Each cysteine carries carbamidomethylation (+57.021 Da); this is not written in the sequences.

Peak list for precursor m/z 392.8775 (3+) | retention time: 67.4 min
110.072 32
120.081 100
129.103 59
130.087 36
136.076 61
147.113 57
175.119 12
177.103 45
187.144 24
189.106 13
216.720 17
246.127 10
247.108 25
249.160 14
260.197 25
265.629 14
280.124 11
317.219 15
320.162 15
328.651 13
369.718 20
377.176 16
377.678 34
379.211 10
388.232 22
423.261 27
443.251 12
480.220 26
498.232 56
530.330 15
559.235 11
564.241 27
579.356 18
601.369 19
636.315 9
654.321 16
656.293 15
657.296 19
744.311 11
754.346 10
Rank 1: QYFHAGGVGLK, 99%
PTMs: none | Theoretical neutral mass: 1175.6087 Da | Mass error: +1.6 ppm | Explained intensity: 48% | Bonds covered: 7 of 10 | Protein match: Protein unc-13 homolog A (UNC13A, Q9UPW8) | Organism: Homo sapiens | Neutral mass: 1175.611 Da
Fragment annotation:
110.072	Imm-H
120.081	Imm-F
129.103	y1-H2O
130.087	y1-NH3
136.076	Imm-Y
147.113	y1
260.197	y2
317.219	y3
369.718	y8²⁺
443.251	y9²⁺
530.330	y6
559.235	b4-NH3
601.369	y7
744.311	b7-NH3

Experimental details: The analysed material came from Homo sapiens. The sample: material: brain tissue; clinical group: idiopathic Parkinson's disease. The sample was digested using trypsin. For these measurements the instrument was Q Exactive HF and fragmentation was done by HCD.